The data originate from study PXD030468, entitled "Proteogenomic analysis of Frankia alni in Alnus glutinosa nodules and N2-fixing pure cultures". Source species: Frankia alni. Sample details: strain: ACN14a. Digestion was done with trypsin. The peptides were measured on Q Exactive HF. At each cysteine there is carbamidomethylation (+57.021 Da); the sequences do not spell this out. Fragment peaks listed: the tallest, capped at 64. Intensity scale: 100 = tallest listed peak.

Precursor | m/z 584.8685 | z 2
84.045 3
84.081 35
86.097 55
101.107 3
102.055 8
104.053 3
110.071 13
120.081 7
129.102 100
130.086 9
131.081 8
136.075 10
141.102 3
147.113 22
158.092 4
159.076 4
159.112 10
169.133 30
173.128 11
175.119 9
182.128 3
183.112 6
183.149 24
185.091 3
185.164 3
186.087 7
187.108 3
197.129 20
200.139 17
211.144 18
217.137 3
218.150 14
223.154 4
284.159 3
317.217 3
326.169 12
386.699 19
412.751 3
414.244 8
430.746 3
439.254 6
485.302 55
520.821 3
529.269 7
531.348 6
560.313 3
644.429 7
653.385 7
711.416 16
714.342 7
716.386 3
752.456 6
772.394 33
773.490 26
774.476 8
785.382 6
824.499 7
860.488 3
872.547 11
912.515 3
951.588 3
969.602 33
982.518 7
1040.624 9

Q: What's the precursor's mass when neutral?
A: It comes to 1167.722 Da, via (m/z − 1.00728) × 2.

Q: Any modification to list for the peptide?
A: None.

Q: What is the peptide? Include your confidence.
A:
* KAPVEITLVAK 0.99

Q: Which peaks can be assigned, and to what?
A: 147.113 y1; 218.150 y2; 317.217 y3; 531.348 y5; 644.429 y6; 773.490 y7; 872.547 y8; 969.602 y9; 485.302 y9++; 1040.624 y10; 520.821 y10++; 200.139 b2; 951.588 b9; 129.102 y1-H2O; 130.086 y1-NH3; 182.128 b2-H2O; 183.112 b2-NH3; 101.107 a1; 326.169 internal PVE; 439.254 internal PVEI; 653.385 internal PVEITL; 84.045 imm. E-H2O; 84.081 imm. K-NH3; 86.097 imm. L/I; 102.055 imm. E

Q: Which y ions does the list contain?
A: y1, y2, y3, y5, y6, y7, y8, y9 and y10.

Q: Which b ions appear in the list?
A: b2 and b9.

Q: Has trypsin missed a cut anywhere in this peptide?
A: 1, on the C-terminal side of K1.